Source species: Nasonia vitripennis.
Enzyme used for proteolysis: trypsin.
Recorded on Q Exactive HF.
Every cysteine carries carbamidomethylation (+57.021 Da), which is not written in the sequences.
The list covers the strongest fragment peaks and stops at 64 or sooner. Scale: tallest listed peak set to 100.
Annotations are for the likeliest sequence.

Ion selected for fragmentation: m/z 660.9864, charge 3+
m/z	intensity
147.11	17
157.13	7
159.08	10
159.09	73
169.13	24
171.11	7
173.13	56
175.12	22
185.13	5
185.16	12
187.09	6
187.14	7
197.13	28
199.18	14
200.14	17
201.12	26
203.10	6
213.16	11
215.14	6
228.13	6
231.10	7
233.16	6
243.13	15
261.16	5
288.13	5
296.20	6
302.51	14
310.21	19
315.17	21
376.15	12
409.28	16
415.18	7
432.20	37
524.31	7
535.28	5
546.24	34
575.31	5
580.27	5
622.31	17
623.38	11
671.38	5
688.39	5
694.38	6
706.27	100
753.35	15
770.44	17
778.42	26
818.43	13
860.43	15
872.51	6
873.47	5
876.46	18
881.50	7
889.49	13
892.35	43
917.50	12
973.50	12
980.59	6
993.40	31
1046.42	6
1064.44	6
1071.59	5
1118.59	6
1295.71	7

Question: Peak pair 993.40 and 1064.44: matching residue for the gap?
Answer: The residue mass of alanine (A) is 71.04, which matches the gap of 71.04.

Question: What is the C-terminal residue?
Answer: R (arginine).

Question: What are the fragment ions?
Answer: 175.12 is y(1) +R, 432.20 is y(3) +PC, 546.24 is y(4) +N, 706.27 is y(5) +C, 892.35 is y(6) +W, 993.40 is y(7) +T, 1064.44 is y(8) +A, 197.13 is b(2) +VP, 296.20 is b(3) +V, 409.28 is b(4) +I, 623.38 is b(6) +VD, 770.44 is b(7) +F, 917.50 is b(8) +F, 415.18 is y(3)-NH3, 1046.42 is y(8)-H2O, 1071.59 is b(10)-H2O, 169.13 is a(2), 185.16 is VI-CO internal, 213.16 is VI internal, 288.13 is TW internal, 310.21 is PVI internal, 524.31 is PVIVD internal, 671.38 is PVIVDF internal, 159.09 is Imm-W

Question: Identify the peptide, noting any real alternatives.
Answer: VPVIVDFFATWCNPCR
ID confidence: secure

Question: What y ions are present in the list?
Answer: y1, y3, y4, y5, y6, y7 and y8.